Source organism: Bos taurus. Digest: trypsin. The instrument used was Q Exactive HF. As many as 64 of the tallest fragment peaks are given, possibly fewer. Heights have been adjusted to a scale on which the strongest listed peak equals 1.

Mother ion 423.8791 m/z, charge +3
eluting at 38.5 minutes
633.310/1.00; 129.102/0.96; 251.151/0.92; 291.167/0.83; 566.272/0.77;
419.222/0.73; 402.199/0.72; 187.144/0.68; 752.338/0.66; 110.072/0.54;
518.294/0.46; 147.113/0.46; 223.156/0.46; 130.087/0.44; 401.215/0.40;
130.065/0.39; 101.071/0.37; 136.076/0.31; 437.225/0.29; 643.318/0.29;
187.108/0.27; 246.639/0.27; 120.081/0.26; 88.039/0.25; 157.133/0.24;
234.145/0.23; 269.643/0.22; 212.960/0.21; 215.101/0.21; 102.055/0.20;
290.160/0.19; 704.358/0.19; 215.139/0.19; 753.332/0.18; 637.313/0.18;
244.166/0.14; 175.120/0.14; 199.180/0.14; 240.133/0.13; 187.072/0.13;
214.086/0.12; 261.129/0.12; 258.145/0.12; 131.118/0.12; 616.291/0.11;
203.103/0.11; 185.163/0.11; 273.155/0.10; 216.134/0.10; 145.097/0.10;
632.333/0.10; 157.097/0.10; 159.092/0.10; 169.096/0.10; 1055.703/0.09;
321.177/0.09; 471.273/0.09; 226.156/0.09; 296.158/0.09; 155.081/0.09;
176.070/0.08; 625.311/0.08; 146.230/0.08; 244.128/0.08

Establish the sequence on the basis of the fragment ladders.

Since the precursor at m/z 423.8791 has charge 3+, its neutral mass is 1268.615 Da.

The y ions, taken from the C-terminus, build up from water plus a proton (19.018):
y1 147.113: +128.095 = K
y2 234.145: +87.032 = S
y3 291.167: +57.022 = G
y4 419.222: +128.055 = Q
y5 518.294: +99.072 = V
y ion 704.358: +186.064 = a mass that would fit W, or A + D, or E + G
The whole peptide (MH+) lies 565.26 above the last y ion, matching a gap that this step does not resolve

b ladder as read from the N-terminus, with a proton (1.007) as the base:
b2 251.151: +250.144 = a mass that would fit H + L/I
b4 566.272: +315.121 = a mass that would fit E + W
b5 637.313: +71.041 = A
b6 752.338: +115.025 = D

Reading, N- to C-terminus: <gap 250.144><gap 315.121>ADVQGSK (unresolved stretches are given as masses).

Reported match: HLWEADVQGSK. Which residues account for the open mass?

The gap of 250.144 is HL, calculated 250.143.
The gap of 315.121 is WE, calculated 315.122.
Calculated mass 1268.615 Da; observed 1268.615 Da.

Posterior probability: 0.99
Peak annotations: 88.039 is imm(D), 101.071 is imm(Q), 102.055 is imm(E), 110.072 is imm(H), 129.102 is y1-H2O, 130.087 is y1-NH3, 147.113 is y1, 159.092 is imm(W), 187.072 is AD internal, 187.108 is DV-CO internal, 215.101 is DV internal, 216.134 is y2-H2O, 223.156 is a2, 234.145 is y2, 251.151 is b2, 273.155 is y3-H2O, 291.167 is y3, 401.215 is y4-H2O, 402.199 is y4-NH3, 419.222 is y4, 518.294 is y5, 566.272 is b4, 616.291 is y6-NH3, 637.313 is b5, 704.358 is y7, 752.338 is b6